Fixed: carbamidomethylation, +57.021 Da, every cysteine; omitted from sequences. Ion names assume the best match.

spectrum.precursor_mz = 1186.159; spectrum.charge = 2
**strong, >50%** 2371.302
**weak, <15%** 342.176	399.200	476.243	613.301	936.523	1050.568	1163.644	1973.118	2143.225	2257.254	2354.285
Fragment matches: 476.243 is y6 | 613.301 is y7 | 936.523 is y10 | 1050.568 is y11 | 1163.644 is y12 | 1973.118 is y20 | 2143.225 is y22 | 2257.254 is y23 | 342.176 is b3 | 399.200 is b4 | 2371.302 is prec
Match: NNLGPSASLQLLLNPLLHGGASGK
How sure: probable, 90%
PTMs: none
Theoretical neutral mass: 2370.3019 Da
Bond coverage: 9 of 23
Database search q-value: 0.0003
Measured neutral mass: 2370.303 Da
Specificity: one end was not made by the enzyme

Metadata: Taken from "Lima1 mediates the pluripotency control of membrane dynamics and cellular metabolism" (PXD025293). The analysed material came from Mus musculus. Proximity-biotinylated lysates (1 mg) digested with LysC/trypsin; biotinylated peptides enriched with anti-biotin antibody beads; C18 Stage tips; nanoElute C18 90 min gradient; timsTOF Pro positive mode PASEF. Recorded for this sample: treatment: proximity-dependent biotinylation of Lima1 interactors; extract: anti-biotin antibody enrichment of biotinylated peptides. The digesting enzyme was trypsin. Mass spectrometer: timsTOF Pro. Where isotope peaks gave a fragment's charge, it was converted to its singly charged m/z.